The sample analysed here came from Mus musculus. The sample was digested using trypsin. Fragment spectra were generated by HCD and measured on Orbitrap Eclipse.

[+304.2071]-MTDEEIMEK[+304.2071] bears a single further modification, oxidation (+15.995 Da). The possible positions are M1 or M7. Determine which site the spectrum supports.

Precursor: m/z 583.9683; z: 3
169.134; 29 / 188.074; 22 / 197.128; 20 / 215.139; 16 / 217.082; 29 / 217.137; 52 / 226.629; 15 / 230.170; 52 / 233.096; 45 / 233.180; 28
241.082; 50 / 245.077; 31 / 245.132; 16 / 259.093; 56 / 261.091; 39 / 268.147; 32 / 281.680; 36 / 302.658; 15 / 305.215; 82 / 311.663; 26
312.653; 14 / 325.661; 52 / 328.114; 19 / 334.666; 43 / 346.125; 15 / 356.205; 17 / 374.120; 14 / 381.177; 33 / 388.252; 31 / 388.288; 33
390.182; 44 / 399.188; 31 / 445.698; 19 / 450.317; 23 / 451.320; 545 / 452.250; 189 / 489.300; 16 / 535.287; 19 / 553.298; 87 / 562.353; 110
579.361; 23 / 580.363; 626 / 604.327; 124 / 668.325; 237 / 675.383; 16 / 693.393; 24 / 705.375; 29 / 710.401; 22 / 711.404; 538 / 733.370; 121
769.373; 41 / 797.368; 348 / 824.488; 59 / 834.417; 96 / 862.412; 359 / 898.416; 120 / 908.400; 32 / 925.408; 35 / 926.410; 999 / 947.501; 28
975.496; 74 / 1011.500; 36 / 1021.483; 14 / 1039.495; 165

Position of the modification: M1. Written out: [+304.2071]-M[+15.9949]TDEEIMEK[+304.2071]. Supporting ion data: y3 at 711.404, b4 at 797.368 and b5 at 926.410. Fit: M1, not M7.

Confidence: 0.99
Assigned peaks:
- 217.082: internal-TD
- 217.137: internal-IM-28
- 233.096: internal-ME-28
- 241.082: internal-EE-18
- 245.077: internal-DE
- 245.132: internal-IM
- 259.093: internal-EE
- 261.091: internal-ME
- 281.680: y2-18(2+)
- 305.215: tag ion
- 328.114: internal-TDE-18
- 346.125: internal-TDE
- 356.205: y3(2+)
- 374.120: internal-DEE
- 451.320: y1
- 452.250: b1
- 489.300: b2-64
- 535.287: b2-18
- 553.298: b2
- 562.353: y2-18
- 580.363: y2
- 604.327: b3-64
- 668.325: b3
- 693.393: y3-18
- 711.404: y3
- 733.370: b4-64
- 769.373: a4
- 797.368: b4
- 824.488: y4
- 862.412: b5-64
- 898.416: a5
- 908.400: b5-18
- 926.410: b5
- 975.496: b6-64
- 1011.500: a6
- 1021.483: b6-18
- 1039.495: b6